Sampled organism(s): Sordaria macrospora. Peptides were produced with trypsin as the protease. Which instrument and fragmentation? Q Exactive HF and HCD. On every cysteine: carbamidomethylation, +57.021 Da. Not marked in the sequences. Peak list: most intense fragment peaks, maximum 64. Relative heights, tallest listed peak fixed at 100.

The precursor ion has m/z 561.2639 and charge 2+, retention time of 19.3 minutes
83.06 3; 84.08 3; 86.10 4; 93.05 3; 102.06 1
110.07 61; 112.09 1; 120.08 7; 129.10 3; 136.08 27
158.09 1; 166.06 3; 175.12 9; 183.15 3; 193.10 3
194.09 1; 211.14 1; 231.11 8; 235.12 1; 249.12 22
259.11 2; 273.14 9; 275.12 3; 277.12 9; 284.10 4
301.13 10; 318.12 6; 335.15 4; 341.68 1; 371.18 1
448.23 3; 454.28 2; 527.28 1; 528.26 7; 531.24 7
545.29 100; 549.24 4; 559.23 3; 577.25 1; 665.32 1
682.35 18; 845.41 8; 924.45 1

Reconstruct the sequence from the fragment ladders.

With a charge of 2+, the precursor at m/z 561.2639 amounts to 1120.513 Da as a neutral molecule.

For the y series, read from the C-terminus and start from water plus a proton (19.018):
y1 175.12: +156.10 = R
y2 335.15: +160.03 = C(+57.02)
y3 448.23: +113.08 = L/I
y4 545.29: +97.06 = P
y5 682.35: +137.06 = H
y6 845.41: +163.06 = Y
MH+ minus the last y ion: 276.11 = possibly E + F (order not shown)

Starting from a proton (1.007), the b series reads from the N-terminus:
b2 277.12: +276.11 = possibly E + F (order not shown)
b4 577.25: +300.13 = possibly H + Y, or N + W (order not shown)

The steps fix {276.11}YHPLCR, where a mass stands for residues that they leave open. I and L are not distinguished.

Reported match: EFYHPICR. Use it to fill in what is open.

276.11 Da is EF, whose residues add up to 276.111.
Total: 1120.512 Da calculated, 1120.513 Da from the precursor.

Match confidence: 0.99
Fragment ions: y1 = 175.12, y2 = 335.15, y3 = 448.23, y4 = 545.29, y5 = 682.35, y5++ = 341.68, y6 = 845.41, b2 = 277.12, b4 = 577.25, y1-NH3 = 158.09, y2-NH3 = 318.12, y4-H2O = 527.28, y4-NH3 = 528.26, y5-NH3 = 665.32, b2-H2O = 259.11, b4-H2O = 559.23, a1 = 102.06, a2 = 249.12, a4 = 549.24, int PI-CO = 183.15, int PI = 211.14, int HP = 235.12, int YH-CO = 273.14, int YH = 301.13, int PIC = 371.18, immonium L/I = 86.10, immonium H = 110.07, immonium R-NH3 = 112.09, immonium F = 120.08, immonium Y = 136.08